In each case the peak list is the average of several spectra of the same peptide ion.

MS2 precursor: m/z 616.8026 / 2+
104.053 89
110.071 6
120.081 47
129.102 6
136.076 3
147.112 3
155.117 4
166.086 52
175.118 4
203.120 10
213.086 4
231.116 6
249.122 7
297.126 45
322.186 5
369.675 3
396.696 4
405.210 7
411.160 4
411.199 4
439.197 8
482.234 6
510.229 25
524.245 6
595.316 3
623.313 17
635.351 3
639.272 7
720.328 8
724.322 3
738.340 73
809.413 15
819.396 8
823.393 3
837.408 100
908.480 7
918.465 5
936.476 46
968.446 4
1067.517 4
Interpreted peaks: y1 166.09, y2 297.13, b4 439.20, b5 510.23, b6 623.31, b7 738.34, b7++ 369.68, b8 837.41, b9 936.48, b10 1067.52, b7-H2O 720.33, b8-H2O 819.40, b9-H2O 918.47, a4 411.20, a5 482.23, a6 595.32, a8 809.41, a9 908.48, int VM-CO 203.12, int VM 231.12, int HAL 322.19, int SDHA 411.16, immonium M 104.05, immonium H 110.07, immonium F 120.08
Proposed peptide: VSDHALDVVMF, 0.99
Modified residues: none
Monoisotopic mass: 1231.5907 Da
Explained intensity: 90%
Source protein: Uronate isomerase (uxaC, P0A8G3)
Residues: 236-246
Protein's organism: Escherichia coli

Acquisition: Species sampled: Escherichia coli. Method used for fragmentation: HCD.